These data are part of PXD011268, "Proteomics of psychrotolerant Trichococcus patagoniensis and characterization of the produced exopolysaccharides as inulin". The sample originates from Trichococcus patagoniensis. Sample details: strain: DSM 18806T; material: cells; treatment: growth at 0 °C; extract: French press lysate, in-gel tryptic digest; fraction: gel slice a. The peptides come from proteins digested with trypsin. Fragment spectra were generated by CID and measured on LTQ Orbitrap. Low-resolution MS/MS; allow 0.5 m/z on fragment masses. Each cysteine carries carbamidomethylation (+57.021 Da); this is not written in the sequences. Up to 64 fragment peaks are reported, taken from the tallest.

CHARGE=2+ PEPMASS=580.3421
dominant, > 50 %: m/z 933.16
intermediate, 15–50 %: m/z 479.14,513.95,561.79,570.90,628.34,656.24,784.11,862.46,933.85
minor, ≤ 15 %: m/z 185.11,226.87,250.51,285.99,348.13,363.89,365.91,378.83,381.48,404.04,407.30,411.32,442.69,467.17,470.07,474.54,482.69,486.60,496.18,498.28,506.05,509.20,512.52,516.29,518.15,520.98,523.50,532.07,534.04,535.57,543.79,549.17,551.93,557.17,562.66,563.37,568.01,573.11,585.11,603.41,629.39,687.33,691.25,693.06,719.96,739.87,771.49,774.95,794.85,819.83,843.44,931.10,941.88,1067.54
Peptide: LLASFAPIEKA
Match confidence: 99%
Not ruled out: -
Mods: none | Chemical formula: C55H90N12O15 | Monoisotopic mass: 1158.6649 Da | Precursor error: +4.1 ppm | Protein: ATP-dependent DNA helicase (C8U37_10698, A0A2T5IMH2) | Protein positions: 747-757 | Taxon: Trichococcus patagoniensis | Residues the ladder does not order: S4-F5, P7-A11
Peak assignments:
m/z 226.87: b2
m/z 467.17: y9++
m/z 523.50: y10++
m/z 532.07: b5
m/z 557.17: y5
m/z 570.90: p-H2O++
m/z 585.11: b6-H2O
m/z 628.34: y6
m/z 629.39: y6 isotope
m/z 862.46: y8
m/z 933.16: y9